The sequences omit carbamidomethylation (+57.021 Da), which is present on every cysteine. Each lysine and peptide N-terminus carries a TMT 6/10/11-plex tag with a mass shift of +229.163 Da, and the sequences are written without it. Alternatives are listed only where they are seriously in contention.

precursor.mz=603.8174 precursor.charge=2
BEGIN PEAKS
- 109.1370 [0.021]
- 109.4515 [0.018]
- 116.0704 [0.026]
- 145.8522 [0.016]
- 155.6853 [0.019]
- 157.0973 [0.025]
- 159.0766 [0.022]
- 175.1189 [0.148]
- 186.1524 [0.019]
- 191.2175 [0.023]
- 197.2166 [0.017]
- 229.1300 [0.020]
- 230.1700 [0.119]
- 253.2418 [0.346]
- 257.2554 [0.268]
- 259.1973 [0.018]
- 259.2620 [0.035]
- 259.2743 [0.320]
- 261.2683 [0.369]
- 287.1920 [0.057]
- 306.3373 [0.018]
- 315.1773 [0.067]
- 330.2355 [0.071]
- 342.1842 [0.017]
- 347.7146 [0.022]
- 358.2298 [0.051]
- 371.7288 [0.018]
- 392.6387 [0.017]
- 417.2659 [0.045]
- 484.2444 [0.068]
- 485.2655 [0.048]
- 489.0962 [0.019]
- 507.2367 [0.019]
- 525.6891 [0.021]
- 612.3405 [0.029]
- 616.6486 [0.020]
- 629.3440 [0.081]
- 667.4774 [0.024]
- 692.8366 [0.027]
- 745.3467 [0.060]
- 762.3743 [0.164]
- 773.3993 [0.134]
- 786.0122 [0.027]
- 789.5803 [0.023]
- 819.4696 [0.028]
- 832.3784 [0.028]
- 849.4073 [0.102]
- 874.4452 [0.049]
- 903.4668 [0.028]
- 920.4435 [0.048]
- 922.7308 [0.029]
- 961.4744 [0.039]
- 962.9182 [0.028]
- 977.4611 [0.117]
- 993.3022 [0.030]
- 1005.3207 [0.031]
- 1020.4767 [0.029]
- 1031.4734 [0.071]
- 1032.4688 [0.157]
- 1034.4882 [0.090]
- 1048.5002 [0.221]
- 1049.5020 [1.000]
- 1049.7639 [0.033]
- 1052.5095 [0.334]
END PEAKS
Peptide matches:
1) GASPSSGTSAR (99%)
Mods: only the fixed ones | Monoisotopic mass: 1205.6203 Da | Precursor mass error: -0.1 ppm | Organism: Mytilus galloprovincialis | Neutral mass: 1205.620 Da
Fragment matches:
y1 175.1189
y2-NH3 229.1300
whole tag 230.1700
a1 259.1973
b1 287.1920
y3-H2O 315.1773
a2 330.2355
b2 358.2298
a3 417.2659
b5 629.3440
y8-NH3 745.3467
y8 762.3743
b7 773.3993
y9-NH3 832.3784
y9 849.4073
b8 874.4452
y10 920.4435
b9 961.4744

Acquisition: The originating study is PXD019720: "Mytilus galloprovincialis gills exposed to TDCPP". Organism(s): Mytilus galloprovincialis. enzyme=trypsin. Acquired on LTQ Orbitrap Elite.